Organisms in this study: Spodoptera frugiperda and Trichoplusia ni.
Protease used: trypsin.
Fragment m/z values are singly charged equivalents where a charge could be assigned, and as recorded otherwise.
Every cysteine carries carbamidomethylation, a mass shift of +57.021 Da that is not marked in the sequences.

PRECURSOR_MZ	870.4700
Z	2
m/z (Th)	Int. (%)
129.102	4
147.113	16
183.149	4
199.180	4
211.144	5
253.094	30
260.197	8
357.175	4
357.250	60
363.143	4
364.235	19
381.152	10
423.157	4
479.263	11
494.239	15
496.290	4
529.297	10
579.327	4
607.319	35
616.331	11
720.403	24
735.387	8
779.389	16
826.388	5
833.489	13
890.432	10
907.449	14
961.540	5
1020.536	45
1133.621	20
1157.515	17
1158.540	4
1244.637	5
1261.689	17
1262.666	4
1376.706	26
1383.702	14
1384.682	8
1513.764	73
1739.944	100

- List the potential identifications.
  LIHDQIIQYSGDPLK
Probability correct: 0.99

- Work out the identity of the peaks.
  129.102 = y1-H2O+, 147.113 = y1+, 183.149 = internal PL-CO, 199.180 = a2+, 211.144 = internal PL, 253.094 = internal HD, 260.197 = y2+, 357.175 = internal DQI, 357.250 = y3+, 364.235 = b3+, 381.152 = internal HDQ, 479.263 = b4+, 494.239 = internal IHDQ, 529.297 = y5+, 579.327 = a5+, 607.319 = b5+, 616.331 = y6+, 720.403 = b6+, 779.389 = y7+, 833.489 = b7+, 890.432 = y8-NH3+, 907.449 = y8+, 961.540 = b8+, 1020.536 = y9+, 1133.621 = y10+, 1261.689 = y11+, 1376.706 = y12+, 1383.702 = b12+, 1513.764 = y13+, 1739.944 = precursor+

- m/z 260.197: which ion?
  You are looking at y2+ at m/z 260.197, which corresponds to the last 2 residues (LK), charge 1+.

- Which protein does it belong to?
  CCAAT/enhancer-binding protein zeta (LOC113505118, A0A7E5WRN4, Trichoplusia ni), residues 666 to 680.